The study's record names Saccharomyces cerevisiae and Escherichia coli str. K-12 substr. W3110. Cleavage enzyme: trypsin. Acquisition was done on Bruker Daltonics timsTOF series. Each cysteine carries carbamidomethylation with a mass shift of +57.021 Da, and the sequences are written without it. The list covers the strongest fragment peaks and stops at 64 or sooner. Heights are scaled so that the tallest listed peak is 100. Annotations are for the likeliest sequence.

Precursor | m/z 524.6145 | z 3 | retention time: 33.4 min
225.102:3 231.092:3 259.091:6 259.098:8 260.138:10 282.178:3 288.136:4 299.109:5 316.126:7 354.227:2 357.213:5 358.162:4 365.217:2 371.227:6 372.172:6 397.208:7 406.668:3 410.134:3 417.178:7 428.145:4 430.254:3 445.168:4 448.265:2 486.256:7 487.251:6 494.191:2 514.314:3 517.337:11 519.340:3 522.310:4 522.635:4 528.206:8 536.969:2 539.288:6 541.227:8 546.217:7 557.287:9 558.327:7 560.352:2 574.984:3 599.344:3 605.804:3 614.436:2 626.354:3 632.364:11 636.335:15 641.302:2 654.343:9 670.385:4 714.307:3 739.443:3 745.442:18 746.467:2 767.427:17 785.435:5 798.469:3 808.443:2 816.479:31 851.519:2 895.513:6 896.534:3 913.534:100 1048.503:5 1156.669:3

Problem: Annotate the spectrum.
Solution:
259.091	int(EE)
260.138	a2
288.136	b2
357.213	int(LDK)
371.227	y3-H2O
397.208	int(PALD)
417.178	b3
445.168	int(WEE)
448.265	y8-H2O++
486.256	int(LDKE)
517.337	y4
528.206	b4-H2O
546.217	b4
632.364	y5
641.302	b5-H2O
654.343	int(PALDKE)
745.442	y6
798.469	y7-H2O
816.479	y7
895.513	y8-H2O
913.534	y8

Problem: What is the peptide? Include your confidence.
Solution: TWEEIPALDKELK (near certain)

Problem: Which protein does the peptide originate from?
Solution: Maltose/maltodextrin-binding periplasmic protein (malE, P0AEY0, Escherichia coli), residues 154 to 166.

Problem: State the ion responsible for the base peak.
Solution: The ion observed at m/z 913.534 is y8. It represents the last 8 residues (PALDKELK), charge 1+.